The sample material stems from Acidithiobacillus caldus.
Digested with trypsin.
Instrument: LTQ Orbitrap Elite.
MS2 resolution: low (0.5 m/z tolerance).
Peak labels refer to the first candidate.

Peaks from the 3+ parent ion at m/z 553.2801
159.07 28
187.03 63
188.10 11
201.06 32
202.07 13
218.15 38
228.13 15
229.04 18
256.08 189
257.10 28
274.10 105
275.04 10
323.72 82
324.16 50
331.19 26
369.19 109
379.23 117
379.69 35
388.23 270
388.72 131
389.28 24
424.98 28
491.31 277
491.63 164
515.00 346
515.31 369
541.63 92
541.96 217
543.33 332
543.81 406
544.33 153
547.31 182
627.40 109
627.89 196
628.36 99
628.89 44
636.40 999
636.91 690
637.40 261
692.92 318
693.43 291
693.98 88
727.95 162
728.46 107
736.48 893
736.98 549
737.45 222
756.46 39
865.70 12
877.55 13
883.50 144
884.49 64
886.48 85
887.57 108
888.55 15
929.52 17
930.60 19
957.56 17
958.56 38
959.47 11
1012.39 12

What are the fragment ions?
323.72 y5^2+; 388.23 y6^2+; 636.40 y10^2+; 692.92 y11^2+; 736.48 y12^2+; 491.31 y12^3+; 515.00 y13^3+; 187.03 b2; 274.10 b3; 883.50 b8; 1012.39 b9; 756.46 b13^2+; 627.40 y10-H2O^2+; 256.08 b3-H2O; 369.19 b4-H2O; 159.07 a2; 547.31 precursor-H2O^3+; 884.49 b8 isotope

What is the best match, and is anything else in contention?
DASLPRQDENTRQK
Assignment confidence: 0.99

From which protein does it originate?
ATP-dependent protease ATPase subunit HslU (hslU, A0A1E7YJI6), residues 141 to 154; it is shared, with other genes numbering 1.

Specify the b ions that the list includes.
b2, b3, b8, b9 and b13.

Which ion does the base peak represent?
At m/z 636.40 the ion is y10^2+, which denotes the last 10 residues (PRQDENTRQK), charge 2+.

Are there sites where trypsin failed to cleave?
n = 2; after R6 and R12.